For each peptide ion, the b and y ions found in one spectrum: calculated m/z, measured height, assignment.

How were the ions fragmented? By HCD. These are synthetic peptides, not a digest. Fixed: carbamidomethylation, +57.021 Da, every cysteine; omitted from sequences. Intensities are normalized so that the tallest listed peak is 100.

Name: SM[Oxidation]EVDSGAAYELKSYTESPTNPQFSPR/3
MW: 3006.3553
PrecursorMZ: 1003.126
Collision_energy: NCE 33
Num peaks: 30
175.119 12 y_1
235.075 100 b_2
272.172 23 y_2
359.204 22 y_3
364.117 90 b_3
366.195 5 y_6²⁺
463.186 17 b_4
506.272 14 y_4
522.267 5 y_9²⁺
565.783 3 y_10²⁺
578.213 5 b_5
634.331 9 y_5
731.383 81 y_6
845.426 17 y_7
869.923 5 y_15²⁺
926.465 5 y_16²⁺
946.474 12 y_8
1043.527 83 y_9
1130.559 57 y_10
1172.066 3 y_21²⁺
1215.582 5 y_22²⁺
1259.601 27 y_11
1273.096 4 y_23²⁺
1322.630 3 y_24²⁺
1360.649 40 y_12
1523.713 22 y_13
1610.745 48 y_14
1738.839 13 y_15
1851.924 7 y_16
1980.966 2 y_17

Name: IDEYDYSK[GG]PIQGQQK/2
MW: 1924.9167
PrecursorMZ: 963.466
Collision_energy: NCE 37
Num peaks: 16
147.113 4 y_1
229.118 47 b_2
275.171 9 y_2
358.161 26 b_3
403.230 3 y_3
460.251 35 y_4
521.224 3 b_4
564.312 2 y_9²⁺
588.310 25 y_5
636.251 6 b_5
701.394 6 y_6
798.447 100 y_7
1040.585 10 y_8
1127.617 11 y_9
1290.680 7 y_10
1405.707 3 y_11

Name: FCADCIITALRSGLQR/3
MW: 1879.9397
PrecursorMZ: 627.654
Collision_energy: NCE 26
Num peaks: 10
308.106 19 b_2
379.143 3 b_3
494.170 2 b_4
501.296 3 y_9²⁺
557.838 6 y_10²⁺
614.380 4 y_11²⁺
694.396 12 y_12²⁺
751.909 27 y_13²⁺
787.428 100 y_14²⁺
867.443 18 y_15²⁺

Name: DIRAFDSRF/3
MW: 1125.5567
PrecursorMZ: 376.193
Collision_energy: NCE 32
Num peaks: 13
166.086 9 y_1
193.113 5 b_3²⁺
229.118 2 b_2
322.187 8 y_2
385.219 37 b_3
409.219 100 y_3
449.730 45 y_7²⁺
456.257 21 b_4
524.246 73 y_4
603.325 10 b_5
671.315 6 y_5
718.352 2 b_6
742.352 7 y_6